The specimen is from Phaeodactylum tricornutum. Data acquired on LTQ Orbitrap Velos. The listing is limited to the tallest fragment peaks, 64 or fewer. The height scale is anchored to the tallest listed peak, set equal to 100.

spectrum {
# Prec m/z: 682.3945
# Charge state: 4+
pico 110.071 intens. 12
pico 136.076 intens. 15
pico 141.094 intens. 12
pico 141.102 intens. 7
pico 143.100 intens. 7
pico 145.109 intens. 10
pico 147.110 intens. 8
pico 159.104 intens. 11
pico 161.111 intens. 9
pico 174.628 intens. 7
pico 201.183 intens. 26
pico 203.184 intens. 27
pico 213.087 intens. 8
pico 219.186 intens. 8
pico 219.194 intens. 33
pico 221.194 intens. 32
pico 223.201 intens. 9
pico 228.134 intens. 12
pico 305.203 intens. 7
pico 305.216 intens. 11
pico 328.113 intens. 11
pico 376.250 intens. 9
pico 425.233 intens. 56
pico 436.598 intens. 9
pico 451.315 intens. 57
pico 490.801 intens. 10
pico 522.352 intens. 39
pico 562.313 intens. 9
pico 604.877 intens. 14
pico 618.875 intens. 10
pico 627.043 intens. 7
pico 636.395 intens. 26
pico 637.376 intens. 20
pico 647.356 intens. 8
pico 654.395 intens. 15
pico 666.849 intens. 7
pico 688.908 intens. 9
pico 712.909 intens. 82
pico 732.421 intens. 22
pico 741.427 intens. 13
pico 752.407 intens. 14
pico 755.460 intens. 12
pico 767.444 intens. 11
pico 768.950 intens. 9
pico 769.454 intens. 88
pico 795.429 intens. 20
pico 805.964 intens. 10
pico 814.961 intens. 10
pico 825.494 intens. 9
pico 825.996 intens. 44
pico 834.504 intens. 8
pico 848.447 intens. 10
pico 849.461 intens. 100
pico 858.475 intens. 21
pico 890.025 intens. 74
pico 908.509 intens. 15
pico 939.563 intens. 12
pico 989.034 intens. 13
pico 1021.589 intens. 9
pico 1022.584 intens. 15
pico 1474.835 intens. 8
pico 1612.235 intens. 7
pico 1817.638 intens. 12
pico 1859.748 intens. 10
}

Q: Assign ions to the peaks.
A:
m/z 849.461: y5+
m/z 769.454: b9++
m/z 712.909: b8++
m/z 890.025: b11++
m/z 451.315: y1+
m/z 425.233: y5++
m/z 825.996: b10++
m/z 522.352: y2+
m/z 637.376: y3+
m/z 752.407: y4+
m/z 604.877: b6++
m/z 939.563: b12++
m/z 228.134: int(QV)
m/z 328.113: int(PDD)
m/z 305.216: intact tag
m/z 376.250: b1+
m/z 562.313: b3+
m/z 213.087: int(PD)

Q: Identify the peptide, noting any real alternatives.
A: [+304.2054]-AGEITK[+304.2054]SEILQVPDDAK[+304.2054]
Match confidence: 0.99

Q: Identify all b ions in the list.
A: b1, b3, b6, b8, b9, b10, b11 and b12.

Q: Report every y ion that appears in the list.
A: y1, y2, y3, y4 and y5.

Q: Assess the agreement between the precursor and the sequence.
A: Calculated m/z: 682.3980; error: -5.2 ppm.

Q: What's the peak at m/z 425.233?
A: The peak at m/z 425.233 is y5++: the last 5 residues (PDDAK), charge 2+.